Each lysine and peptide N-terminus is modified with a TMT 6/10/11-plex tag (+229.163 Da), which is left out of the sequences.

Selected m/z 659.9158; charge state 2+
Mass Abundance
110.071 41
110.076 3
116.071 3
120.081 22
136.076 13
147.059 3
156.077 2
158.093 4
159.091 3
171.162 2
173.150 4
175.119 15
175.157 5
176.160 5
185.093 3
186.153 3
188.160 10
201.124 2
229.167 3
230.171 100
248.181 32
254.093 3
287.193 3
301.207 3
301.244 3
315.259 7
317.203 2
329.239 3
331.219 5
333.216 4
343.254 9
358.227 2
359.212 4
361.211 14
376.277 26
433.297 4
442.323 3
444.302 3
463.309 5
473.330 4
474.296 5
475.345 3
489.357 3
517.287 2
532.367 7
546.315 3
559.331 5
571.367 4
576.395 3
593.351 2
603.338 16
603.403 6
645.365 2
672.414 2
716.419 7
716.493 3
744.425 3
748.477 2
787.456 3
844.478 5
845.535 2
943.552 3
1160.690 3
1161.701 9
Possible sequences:
1) MIEIAGVK [0.99]
Chemical formula: C54[13C]8H109N11[15N]2O15S
Explained intensity: 42%
From protein: Cleavage and polyadenylation specificity factor subunit 3 (CPSF3, Q9UKF6)
Location: 166-173
Precursor neutral mass: 1317.817 Da
Peak identities:
whole tag	230.171
a1	333.216
b1	361.211
y1	376.277
b2	474.296
y2	475.345
y3	532.367
b3	603.338
y4	603.403
b4	716.419
y5	716.493
b5	787.456
b6	844.478
y6	845.535
b7	943.552

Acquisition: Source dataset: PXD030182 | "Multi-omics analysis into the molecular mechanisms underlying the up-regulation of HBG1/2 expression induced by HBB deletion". Species of origin: Homo sapiens. Sample details: strain: HUDEP2; material: cells; mixed conditions: wild type and HBB knockout. For digestion, trypsin was used. Instrument: LTQ Orbitrap (fragmentation by HCD).